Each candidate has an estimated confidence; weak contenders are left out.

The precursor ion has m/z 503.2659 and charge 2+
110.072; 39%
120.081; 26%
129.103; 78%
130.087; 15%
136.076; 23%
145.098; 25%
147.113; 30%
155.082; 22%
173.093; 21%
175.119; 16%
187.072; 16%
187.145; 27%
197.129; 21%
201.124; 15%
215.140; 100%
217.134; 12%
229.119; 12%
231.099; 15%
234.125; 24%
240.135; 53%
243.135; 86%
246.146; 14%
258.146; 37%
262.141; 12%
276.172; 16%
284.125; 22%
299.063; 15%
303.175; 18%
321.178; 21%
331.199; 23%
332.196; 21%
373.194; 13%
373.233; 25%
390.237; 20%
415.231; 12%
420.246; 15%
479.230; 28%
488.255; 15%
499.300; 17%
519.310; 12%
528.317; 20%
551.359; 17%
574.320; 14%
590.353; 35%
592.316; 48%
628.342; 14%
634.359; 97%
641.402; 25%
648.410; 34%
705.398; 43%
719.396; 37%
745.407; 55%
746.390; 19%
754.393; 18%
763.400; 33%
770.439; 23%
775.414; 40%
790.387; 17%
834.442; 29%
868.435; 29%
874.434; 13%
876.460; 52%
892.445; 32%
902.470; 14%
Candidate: LEEPFKDK (firm, 99%)
Calculated mass: 1004.5179 Da
Intensity explained: 31%
Backbone bonds with an ion: 6 of 7
From protein: SD17909p (Cnx99A, Q86P47)
Location: 305-312
Measured neutral mass: 1004.517 Da
Labelled peaks:
147.113 y1
262.141 y2
390.237 y3
634.359 y5
763.400 y6
892.445 y7
243.135 b2
129.103 y1-H2O
130.087 y1-NH3
874.434 y7-H2O
215.140 a2
488.255 internal PFKD
120.081 imm F

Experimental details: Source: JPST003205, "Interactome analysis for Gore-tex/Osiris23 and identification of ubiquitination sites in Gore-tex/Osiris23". Sample origin: Drosophila melanogaster. The study asks how the ER protein Gore-tex/Osiris23 (Gox) drives nanopore formation in Drosophila olfactory hair cuticle through ER-phagy and endocytosis. Affinity purification mass spectrometry of tagged Gox expressed in S2 cells was used to find interacting proteins, and a PTM analysis mapped Gox ubiquitination sites. The digest was prepared with trypsin.